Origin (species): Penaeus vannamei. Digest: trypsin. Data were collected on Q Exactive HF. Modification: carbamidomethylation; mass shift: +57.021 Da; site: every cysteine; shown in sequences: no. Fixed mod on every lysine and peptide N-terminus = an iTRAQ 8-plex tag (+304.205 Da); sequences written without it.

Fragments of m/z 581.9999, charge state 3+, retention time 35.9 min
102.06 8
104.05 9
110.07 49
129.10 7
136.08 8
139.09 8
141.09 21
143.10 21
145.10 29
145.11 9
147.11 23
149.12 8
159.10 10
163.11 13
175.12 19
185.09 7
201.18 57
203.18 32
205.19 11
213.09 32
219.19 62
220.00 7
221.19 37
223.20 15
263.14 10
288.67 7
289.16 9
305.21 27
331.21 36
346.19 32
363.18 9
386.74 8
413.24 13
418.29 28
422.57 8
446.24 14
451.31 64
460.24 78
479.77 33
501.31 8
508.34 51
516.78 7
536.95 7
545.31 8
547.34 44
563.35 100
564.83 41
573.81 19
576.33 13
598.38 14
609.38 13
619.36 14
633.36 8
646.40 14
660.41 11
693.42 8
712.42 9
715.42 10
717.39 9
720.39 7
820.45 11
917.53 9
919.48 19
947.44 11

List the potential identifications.
RDDLDINFK (almost certain)

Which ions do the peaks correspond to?
b5²⁺ 460.24
y1 451.31
b3²⁺ 346.19
b5 919.48
b7²⁺ 573.81
y2 598.38
p-NH3³⁺ 576.33
y3 712.42
b6²⁺ 516.78
b2²⁺ 288.67

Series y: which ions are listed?
y1, y2 and y3.

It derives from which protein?
Condensation domain-containing protein (C7M84_016625, A0A3R7M2E2), residues 252 to 260.

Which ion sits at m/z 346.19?
You are looking at b3²⁺ at m/z 346.19, which corresponds to the first 3 residues (RDD), charge 2+.